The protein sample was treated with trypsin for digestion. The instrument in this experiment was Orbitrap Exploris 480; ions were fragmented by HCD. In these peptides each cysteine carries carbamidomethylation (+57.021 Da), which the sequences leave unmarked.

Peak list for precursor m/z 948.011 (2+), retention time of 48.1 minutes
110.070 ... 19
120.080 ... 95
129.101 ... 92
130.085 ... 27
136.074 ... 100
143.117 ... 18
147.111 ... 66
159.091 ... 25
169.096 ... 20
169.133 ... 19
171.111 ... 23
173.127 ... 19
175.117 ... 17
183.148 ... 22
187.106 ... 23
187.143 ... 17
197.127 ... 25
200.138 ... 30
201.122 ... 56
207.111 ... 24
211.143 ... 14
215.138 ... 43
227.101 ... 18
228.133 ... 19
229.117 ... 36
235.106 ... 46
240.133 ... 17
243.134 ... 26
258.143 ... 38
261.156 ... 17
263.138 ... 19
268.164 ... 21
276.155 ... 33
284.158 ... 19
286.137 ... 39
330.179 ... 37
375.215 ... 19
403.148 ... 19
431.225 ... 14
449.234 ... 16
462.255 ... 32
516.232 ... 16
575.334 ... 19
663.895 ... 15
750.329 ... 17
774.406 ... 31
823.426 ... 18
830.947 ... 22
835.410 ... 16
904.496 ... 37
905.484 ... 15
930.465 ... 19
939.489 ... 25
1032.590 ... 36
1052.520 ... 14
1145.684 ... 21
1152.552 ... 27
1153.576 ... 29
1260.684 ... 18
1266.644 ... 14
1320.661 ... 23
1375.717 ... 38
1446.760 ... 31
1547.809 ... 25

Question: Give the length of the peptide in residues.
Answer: Its length is 17 residues.

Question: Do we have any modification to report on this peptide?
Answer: The answer is no.

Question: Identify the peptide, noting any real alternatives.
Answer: FSLTADDIKTEVLSVEK
Probability: 0.99
Also possible: nothing close

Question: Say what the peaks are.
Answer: {"y(1) +K": 147.11, "y(2) +E": 276.16, "y(3) +V": 375.22, "y(4) +S": 462.26, "y(5) +L": 575.33, "y(8) +TEV": 904.50, "y(9) +K": 1032.59, "y(10) +I": 1145.68, "y(11) +D": 1260.68, "y(12) +D": 1375.72, "y(13) +A": 1446.76, "y(14) +T": 1547.81, "y(14)++": 774.41, "y(15)++ +L": 830.95, "b(2) +FS": 235.11, "b(4) +LT": 449.23, "b(7) +ADD": 750.33, "b(12)": 1320.66, "y(1)-H2O": 129.10, "y(1)-NH3": 130.09, "y(2)-H2O": 258.14, "b(3)-H2O": 330.18, "b(4)-H2O": 431.23, "a(2)": 207.11, "precursor-NH3++": 939.49, "int. SV-H2O": 169.10, "int. SL-CO": 173.13, "int. SV": 187.11, "int. LT-CO": 187.14, "int. LT-H2O": 197.13, "int. SL": 201.12, "int. LT": 215.14, "int. DI": 229.12, "imm(F)": 120.08}

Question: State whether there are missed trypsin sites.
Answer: Uncut after K9; total 1.

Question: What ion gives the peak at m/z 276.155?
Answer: m/z 276.155, ion y(2), the last 2 residues (EK), charge 1+.